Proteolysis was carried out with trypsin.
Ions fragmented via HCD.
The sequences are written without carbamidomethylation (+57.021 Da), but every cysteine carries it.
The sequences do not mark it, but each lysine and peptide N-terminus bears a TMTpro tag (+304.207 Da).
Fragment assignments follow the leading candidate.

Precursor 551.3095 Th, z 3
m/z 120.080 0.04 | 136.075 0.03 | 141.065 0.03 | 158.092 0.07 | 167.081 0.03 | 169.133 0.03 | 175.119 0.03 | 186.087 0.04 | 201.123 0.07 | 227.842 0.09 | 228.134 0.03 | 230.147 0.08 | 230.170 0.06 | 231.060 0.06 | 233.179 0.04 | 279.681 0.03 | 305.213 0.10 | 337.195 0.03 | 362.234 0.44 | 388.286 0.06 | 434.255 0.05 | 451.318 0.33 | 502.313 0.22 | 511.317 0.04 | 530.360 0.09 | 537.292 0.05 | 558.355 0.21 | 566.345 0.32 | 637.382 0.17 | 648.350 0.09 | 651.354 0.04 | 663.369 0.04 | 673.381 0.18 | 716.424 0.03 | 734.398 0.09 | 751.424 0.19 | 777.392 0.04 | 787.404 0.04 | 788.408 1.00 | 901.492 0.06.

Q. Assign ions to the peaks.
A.
451.318 → y1
566.345 → y2
637.382 → y3
751.424 → y4
362.234 → b1
558.355 → b3
673.381 → b4
788.408 → b5
901.492 → b6
734.398 → y4-NH3
530.360 → a3
158.092 → int NA-CO
186.087 → int NA
228.134 → int IN
231.060 → int DD
305.213 → intact tag

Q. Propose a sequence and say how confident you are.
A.
  GPVDDINADK (confidence 99%)